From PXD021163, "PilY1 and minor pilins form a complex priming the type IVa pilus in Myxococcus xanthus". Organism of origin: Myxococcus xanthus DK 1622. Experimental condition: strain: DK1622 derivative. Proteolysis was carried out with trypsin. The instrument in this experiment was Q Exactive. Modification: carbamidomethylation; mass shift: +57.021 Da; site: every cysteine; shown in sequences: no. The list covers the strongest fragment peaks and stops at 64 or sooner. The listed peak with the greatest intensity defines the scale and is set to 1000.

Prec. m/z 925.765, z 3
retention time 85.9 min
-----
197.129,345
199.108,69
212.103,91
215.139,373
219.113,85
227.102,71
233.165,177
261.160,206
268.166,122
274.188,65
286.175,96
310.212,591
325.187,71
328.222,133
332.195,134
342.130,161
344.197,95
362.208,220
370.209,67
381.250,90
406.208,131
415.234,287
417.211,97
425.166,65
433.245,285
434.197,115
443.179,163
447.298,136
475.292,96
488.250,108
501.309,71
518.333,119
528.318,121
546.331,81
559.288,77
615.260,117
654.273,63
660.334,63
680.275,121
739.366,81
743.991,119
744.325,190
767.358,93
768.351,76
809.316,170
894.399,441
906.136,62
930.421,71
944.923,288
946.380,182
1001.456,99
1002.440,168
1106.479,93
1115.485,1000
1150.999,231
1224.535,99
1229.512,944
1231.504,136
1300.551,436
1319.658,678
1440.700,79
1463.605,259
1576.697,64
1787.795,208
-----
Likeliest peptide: LTLFAPEDTPNLYAPWHENCSSGR (prob. 0.99)
Modifications: only the fixed ones
Chemical formula: C123H179N33O39S
Theoretical neutral mass: 2774.2759 Da
Share of listed intensity explained: 76%
Protein: JmjC domain protein (MXAN_4409, Q1D443)
Residues: 171-194
Organism: Myxococcus xanthus
Neutral mass: 2774.273 Da
Order taken from the database: L1-T2, P6-E7, P10-N11, P15-W16, N19-C20, S21-R24
Matched peaks: [(197.129, "b2-H2O"), (199.108, "internal-TP"), (212.103, "internal-PN"), (215.139, "b2"), (219.113, "internal-FA"), (227.102, "internal-PE"), (233.165, "internal-LF-CO"), (261.160, "internal-LF"), (310.212, "b3-H2O"), (325.187, "internal-PNL"), (328.222, "b3"), (332.195, "internal-LFA"), (342.130, "internal-PED"), (344.197, "internal-TLF-H2O"), (362.208, "internal-TLF"), (406.208, "y4"), (433.245, "internal-TLFA"), (443.179, "internal-PEDT"), (447.298, "a4"), (475.292, "b4"), (488.250, "internal-PNLY"), (518.333, "a5"), (528.318, "b5-H2O"), (546.331, "b5"), (559.288, "internal-PNLYA"), (615.260, "y10++"), (654.273, "internal-PEDTPN"), (680.275, "y6"), (809.316, "y7"), (894.399, "y15++"), (944.923, "y16++"), (946.380, "y8"), (1002.440, "y17++"), (1106.479, "y19-H2O++"), (1115.485, "y19++"), (1150.999, "y20++"), (1224.535, "y21++"), (1229.512, "y10"), (1300.551, "y11"), (1463.605, "y12"), (1576.697, "y13"), (1787.795, "y15")]